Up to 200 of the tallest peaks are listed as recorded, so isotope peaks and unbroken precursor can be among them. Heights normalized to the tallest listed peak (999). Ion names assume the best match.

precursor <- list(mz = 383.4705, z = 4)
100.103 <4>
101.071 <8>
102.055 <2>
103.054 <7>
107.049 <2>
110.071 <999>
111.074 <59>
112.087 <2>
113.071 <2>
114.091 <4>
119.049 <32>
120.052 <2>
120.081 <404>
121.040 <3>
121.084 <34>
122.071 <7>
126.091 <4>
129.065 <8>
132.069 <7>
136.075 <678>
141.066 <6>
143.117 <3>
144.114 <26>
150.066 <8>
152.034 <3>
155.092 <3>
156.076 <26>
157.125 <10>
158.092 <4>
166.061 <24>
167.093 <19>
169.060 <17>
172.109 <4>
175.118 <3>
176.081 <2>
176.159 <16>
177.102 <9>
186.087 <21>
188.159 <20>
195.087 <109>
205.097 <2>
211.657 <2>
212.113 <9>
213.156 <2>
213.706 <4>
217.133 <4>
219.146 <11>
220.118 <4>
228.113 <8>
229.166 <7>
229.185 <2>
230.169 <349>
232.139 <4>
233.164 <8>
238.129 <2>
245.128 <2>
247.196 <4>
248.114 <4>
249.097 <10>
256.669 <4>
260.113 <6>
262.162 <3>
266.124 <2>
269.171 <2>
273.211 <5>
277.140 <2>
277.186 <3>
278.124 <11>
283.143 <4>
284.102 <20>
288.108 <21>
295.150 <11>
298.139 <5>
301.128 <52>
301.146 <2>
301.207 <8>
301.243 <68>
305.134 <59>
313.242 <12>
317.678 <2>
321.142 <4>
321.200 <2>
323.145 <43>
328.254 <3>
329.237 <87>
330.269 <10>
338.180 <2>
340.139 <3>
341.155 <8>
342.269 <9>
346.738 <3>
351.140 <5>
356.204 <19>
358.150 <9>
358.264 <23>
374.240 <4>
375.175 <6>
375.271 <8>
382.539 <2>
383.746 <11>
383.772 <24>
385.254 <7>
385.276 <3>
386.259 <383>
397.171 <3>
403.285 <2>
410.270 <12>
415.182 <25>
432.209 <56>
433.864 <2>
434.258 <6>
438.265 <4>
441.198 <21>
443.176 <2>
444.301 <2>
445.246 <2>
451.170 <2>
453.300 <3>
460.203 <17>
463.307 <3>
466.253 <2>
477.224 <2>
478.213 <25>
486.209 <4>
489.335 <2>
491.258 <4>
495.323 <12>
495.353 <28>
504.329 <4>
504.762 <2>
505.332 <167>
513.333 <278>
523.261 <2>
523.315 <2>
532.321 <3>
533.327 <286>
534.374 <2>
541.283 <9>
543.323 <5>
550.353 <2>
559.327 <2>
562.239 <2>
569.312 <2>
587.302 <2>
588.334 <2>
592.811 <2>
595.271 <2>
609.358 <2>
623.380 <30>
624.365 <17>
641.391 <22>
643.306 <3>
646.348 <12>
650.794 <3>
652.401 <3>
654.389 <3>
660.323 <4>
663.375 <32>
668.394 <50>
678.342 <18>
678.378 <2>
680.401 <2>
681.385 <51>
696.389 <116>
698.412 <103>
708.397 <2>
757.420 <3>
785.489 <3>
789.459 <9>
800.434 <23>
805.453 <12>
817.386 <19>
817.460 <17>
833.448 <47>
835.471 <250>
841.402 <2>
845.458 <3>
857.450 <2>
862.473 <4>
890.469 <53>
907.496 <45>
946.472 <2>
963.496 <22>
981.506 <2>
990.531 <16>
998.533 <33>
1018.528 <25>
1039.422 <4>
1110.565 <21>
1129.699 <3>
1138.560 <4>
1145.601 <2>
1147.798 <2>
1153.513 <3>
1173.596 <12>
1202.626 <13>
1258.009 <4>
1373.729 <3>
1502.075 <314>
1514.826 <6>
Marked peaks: 110.071 [imm(H)]; 136.075 [imm(Y)]; 120.081 [imm(F)]; 386.259 [b2]; 230.169 [tag ion]; 533.327 [b3]; 513.333 [y2]; 835.471 [y5]; 505.332 [a3]; 696.389 [b4]; 195.087 [HG internal]; 698.412 [y4]; 329.237 [b1]; 301.243 [a1]; 111.074 [imm(H) isotope]; 890.469 [b6]; 301.128 [YH internal]; 681.385 [y4-NH3]; 668.394 [a4]; 833.448 [b5]; 323.145 [HGQ internal]; 121.084 [imm(F) isotope]; 998.533 [y6]; 623.380 [y3-H2O]; 1018.528 [b7]; 358.264 [a2]; 641.391 [y3]; 186.087 [GQ internal]; 167.093 [HG-CO internal]; 624.365 [y3-NH3]; 460.203 [HGQH internal]; 990.531 [a7]; 1202.626 [y8]; 495.323 [y2-H2O]; 805.453 [a5]; 358.150 [YHG internal]; 177.102 [GF-CO internal]; 101.071 [imm(Q)]; 491.258 [y6-NH3++]; 1138.560 [b8-NH3]; 158.092 [GQ-CO internal]; 486.209 [YHGQ internal]; 862.473 [a6]; 266.124 [QH internal]; 678.378 [b4-H2O]; 981.506 [y6-NH3]; 238.129 [QH-CO internal]; 205.097 [GF internal]; 680.401 [y4-H2O]; 1145.601 [y7]; 321.200 [y3++]
Possible peptides:
  (tmt)-VGFYHGQHK(tmt) [confident, 99%]
Modified residues: a TMT 6/10/11-plex tag on the N-terminus and a TMT 6/10/11-plex tag on K9
Formula: C66[13C]8H109N17[15N]2O16
Calculated monoisotopic mass: 1529.8509 Da
Precursor error: +1.3 ppm
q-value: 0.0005
Measured neutral mass: 1529.853 Da
Order not shown by the fragments: H8-K9

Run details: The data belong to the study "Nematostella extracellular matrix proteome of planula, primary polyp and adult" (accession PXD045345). Organism: Nematostella vectensis. The study defines the extracellular matrix proteome (matrisome) of the sea anemone Nematostella vectensis and how it changes across life stages. Decellularized mesoglea from planula larvae (3 dpf), primary polyps (10 dpf) and adults was analysed in biological triplicates by TMT9plex quantitative proteomics with high pH fractionation. Conditions of this sample: material: decellularized mesoglea (extracellular matrix). Proteins were subjected to digestion with trypsin. Instrument of acquisition: Q Exactive.